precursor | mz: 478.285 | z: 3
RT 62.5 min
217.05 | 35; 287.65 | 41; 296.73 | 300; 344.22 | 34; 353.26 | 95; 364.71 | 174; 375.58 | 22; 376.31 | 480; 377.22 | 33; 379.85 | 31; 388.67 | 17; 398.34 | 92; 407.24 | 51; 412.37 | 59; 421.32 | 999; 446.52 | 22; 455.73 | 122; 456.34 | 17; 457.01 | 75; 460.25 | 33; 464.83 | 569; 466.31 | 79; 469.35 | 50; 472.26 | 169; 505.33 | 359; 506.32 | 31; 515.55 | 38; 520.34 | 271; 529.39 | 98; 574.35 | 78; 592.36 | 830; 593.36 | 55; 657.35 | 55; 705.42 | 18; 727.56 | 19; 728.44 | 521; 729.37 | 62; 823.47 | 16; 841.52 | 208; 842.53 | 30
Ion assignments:
376.31 y1 +K(tmt)
505.33 y2 +E
592.36 y3 +S
296.73 y3^2
705.42 y4 +I
353.26 y4^2
446.52 y6^2 +DA
657.35 b4
728.44 b5 +A
364.71 b5^2
841.52 b6 +I
421.32 b6^2
464.83 b7^2 +S
529.39 b8^2 +E
574.35 y3-H2O
344.22 y4-H2O^2
379.85 y5-H2O^2
455.73 b7-H2O^2
520.34 b8-H2O^2
472.26 p-H2O^3
377.22 y1 isotope
506.32 y2 isotope
593.36 y3 isotope
729.37 b5 isotope
842.53 b6 isotope
Potential peptides:
  (tmt)-AQLDAISEK(tmt) (99%)
Modified residues: a TMT 6/10/11-plex tag on the N-terminus and a TMT 6/10/11-plex tag on K9
Molecular formula: C57[13C]8H111N13[15N]2O20
Calculated mass: 1431.8339 Da
Bonds covered: 6 of 8

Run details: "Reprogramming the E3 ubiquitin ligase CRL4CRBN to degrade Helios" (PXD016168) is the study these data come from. Biological source: Homo sapiens. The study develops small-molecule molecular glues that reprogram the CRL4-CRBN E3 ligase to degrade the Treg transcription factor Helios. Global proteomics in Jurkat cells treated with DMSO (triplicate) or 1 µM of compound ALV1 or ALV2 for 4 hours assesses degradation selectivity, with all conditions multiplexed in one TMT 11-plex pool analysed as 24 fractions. The sample: run type: fraction series; strain: Jurkat; material: cells; health: T-cell acute lymphoblastic leukemia cell line; time: 4 hours; tmt channels: vehicle (DMSO) x3, ALV1 1 µM, ALV2 1 µM; fraction: 2. The proteins were cleaved with trypsin. For these measurements the instrument was Orbitrap Fusion Lumos and fragmentation was done by CID. Fragments were measured at unit resolution, so match them within 0.5 m/z.